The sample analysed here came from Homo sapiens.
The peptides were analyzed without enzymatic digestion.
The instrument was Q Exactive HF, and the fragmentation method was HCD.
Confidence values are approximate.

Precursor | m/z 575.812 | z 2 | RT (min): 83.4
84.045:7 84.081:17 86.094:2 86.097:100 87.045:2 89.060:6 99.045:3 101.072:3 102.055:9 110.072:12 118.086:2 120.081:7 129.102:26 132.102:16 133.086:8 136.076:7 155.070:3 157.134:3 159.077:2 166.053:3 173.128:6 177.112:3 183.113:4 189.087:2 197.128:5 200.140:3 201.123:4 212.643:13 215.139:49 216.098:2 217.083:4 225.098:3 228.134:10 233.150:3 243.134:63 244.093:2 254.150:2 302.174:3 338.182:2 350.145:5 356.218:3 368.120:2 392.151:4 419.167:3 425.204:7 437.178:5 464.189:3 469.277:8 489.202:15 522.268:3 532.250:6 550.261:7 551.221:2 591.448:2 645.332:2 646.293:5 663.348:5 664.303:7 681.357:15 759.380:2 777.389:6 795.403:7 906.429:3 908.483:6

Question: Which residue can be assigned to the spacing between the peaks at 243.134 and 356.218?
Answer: The spacing of 113.084 matches leucine or isoleucine (L/I), whose residue mass is 113.084.

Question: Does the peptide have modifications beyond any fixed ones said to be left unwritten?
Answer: No.

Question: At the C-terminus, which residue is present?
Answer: Residue: leucine or isoleucine (L/I).

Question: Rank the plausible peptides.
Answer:
1. LEINPDHSII (99%)

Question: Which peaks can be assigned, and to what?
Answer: 84.045 = immonium E-H2O, 86.097 = immonium L/I, 102.055 = immonium E, 110.072 = immonium H, 132.102 = y1, 173.128 = internal SI-CO, 183.113 = internal SI-H2O, 200.140 = internal IN-CO, 201.123 = internal SI, 215.139 = a2, 225.098 = internal HS, 228.134 = internal IN, 243.134 = b2, 338.182 = internal HSI, 350.145 = internal PDH, 356.218 = b3, 437.178 = internal PDHS, 464.189 = internal NPDH, 469.277 = y4, 550.261 = internal PDHSI, 663.348 = y6-H2O, 681.357 = y6, 777.389 = y7-H2O, 795.403 = y7, 906.429 = b8, 908.483 = y8